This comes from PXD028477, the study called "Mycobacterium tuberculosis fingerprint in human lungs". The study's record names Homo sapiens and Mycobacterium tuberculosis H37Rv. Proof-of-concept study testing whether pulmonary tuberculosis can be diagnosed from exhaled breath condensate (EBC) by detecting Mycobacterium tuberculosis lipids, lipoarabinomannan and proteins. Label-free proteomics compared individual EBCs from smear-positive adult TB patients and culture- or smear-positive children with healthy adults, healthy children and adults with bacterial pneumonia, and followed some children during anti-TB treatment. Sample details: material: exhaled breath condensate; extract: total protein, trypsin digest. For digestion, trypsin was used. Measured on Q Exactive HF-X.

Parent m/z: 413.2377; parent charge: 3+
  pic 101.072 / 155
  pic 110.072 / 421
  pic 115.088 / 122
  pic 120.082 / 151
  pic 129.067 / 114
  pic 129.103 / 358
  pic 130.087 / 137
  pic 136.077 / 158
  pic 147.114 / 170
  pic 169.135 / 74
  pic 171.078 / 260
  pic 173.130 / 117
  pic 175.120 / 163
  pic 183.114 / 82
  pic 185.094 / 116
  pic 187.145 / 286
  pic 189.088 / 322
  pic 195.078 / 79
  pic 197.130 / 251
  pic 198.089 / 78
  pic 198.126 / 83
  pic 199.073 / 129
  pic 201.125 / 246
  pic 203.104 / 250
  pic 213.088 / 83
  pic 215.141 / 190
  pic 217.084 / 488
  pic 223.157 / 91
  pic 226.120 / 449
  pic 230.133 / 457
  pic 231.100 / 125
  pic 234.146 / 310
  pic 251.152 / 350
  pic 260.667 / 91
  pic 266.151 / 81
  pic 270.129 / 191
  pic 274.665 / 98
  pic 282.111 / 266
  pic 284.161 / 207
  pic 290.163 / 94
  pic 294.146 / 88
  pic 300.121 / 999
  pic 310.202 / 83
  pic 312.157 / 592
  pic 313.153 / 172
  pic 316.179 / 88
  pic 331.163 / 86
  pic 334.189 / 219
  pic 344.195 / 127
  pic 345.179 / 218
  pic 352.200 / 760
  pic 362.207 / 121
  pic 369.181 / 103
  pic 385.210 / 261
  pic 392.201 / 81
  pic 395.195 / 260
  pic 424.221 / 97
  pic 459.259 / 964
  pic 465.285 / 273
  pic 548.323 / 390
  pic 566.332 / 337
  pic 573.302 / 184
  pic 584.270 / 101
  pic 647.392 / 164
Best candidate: TIHLTVNPQSK
Estimated confidence: 0.99
Mods: none | Theoretical neutral mass: 1236.6826 Da | Precursor error: +7.0 ppm | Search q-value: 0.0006 | Protein match: Inter-alpha-trypsin inhibitor heavy chain H1 (ITIH1, P19827) | Location: 147-157 | Species: Homo sapiens | Stretches of unproven order: T1-I2
Interpreted peaks:
  101.072 imm. Q
  110.072 imm. H
  129.103 y1-H2O
  130.087 y1-NH3
  147.114 y1
  173.130 internal TV-CO
  183.114 internal TV-H2O
  187.145 a2
  197.130 b2-H2O
  198.126 internal PQ-CO
  201.125 internal TV
  215.141 b2
  223.157 internal IH-CO
  226.120 internal PQ
  230.133 y4++
  234.146 y2
  251.152 internal IH
  274.665 b5-H2O++
  313.153 internal PQS
  334.189 b3-H2O
  344.195 y3-H2O
  345.179 y3-NH3
  352.200 b3
  362.207 y3
  459.259 y4
  465.285 b4
  548.323 b5-H2O
  566.332 b5
  573.302 y5
  647.392 b6-H2O